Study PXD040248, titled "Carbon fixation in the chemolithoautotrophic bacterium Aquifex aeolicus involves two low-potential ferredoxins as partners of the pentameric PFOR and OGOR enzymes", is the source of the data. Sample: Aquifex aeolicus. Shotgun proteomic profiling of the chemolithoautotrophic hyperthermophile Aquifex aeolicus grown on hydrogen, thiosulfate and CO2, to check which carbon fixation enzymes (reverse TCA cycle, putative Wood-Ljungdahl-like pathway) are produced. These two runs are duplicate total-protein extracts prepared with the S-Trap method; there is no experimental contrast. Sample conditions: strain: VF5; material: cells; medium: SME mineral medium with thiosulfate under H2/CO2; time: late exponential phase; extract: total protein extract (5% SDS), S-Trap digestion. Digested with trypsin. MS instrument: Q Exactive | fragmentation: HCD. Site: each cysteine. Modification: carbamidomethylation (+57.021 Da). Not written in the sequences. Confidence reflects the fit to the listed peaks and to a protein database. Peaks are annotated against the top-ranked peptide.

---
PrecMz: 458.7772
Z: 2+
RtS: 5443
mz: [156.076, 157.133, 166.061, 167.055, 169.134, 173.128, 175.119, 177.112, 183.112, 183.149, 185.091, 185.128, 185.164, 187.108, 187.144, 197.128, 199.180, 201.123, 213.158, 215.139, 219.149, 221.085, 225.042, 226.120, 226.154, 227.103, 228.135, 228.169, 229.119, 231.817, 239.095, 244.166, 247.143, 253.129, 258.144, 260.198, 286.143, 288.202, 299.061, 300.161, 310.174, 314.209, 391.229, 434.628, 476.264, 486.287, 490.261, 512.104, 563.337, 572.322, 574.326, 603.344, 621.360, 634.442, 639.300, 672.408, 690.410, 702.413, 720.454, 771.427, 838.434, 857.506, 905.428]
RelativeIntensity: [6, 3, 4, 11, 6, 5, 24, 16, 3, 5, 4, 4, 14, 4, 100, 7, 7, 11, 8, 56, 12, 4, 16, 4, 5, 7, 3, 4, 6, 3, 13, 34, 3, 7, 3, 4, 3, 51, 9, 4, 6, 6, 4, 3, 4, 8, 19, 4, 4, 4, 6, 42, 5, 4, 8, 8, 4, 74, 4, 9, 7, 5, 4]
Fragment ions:
- internal-LS-CO, 173.128
- y1+, 175.119
- internal-LS-H2O, 183.112
- internal-LV-CO, 185.164
- a2+, 187.144
- b2-H2O+, 197.128
- internal-LS, 201.123
- internal-LV, 213.158
- b2+, 215.139
- internal-DL, 229.119
- y2+, 288.202
- b3+, 314.209
- y4+, 490.261
- y5+, 603.344
- y6+, 702.413
Likeliest peptide: TLVLSDLR (prob. 0.98)
Mods: none | Formula: C40H73N11O13 | Precursor error: +1.0 ppm | Explained intensity: 58% | Bonds covered: 5 of 7 | Source protein: Argininosuccinate lyase (argH, O67383) | Residues: 343-350 | Measured neutral mass: 915.540 Da